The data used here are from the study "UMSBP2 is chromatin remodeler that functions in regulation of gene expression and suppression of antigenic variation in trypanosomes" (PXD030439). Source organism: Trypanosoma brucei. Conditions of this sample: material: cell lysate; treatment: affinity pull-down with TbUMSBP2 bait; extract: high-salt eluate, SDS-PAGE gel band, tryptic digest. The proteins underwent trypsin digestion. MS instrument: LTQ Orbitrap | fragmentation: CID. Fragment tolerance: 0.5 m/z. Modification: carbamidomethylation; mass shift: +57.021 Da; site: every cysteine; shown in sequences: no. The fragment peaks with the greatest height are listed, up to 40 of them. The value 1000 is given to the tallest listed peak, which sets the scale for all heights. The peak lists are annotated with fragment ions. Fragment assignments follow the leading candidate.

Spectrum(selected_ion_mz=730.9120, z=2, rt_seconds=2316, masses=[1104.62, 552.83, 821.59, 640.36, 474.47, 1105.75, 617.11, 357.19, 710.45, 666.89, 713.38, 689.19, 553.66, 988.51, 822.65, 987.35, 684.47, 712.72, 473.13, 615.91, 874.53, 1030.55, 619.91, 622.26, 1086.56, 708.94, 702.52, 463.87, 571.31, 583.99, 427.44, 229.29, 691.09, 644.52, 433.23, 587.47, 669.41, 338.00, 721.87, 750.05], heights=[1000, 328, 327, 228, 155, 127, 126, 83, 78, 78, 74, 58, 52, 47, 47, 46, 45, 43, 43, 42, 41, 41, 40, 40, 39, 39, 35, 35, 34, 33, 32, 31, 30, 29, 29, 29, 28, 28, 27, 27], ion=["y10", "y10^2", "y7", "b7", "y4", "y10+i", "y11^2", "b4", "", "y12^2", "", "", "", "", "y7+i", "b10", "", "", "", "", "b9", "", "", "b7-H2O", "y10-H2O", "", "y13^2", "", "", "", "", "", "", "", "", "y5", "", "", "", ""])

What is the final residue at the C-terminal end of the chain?
R, arginine.

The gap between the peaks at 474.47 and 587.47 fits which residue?
The match is leucine or isoleucine (L/I): gap 113.00, residue mass 113.08.

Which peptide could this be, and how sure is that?
* GAVEPSVSFLSVIR [confident, 99%]

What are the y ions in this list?
y4, y5, y7, y10, y11, y12 and y13.

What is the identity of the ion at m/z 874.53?
The ion at m/z 874.53 is b9, corresponding to the first 9 residues (GAVEPSVSF), charge 1+.

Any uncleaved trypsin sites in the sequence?
None.

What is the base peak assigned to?
m/z 1104.62, ion y10, the last 10 residues (PSVSFLSVIR), charge 1+.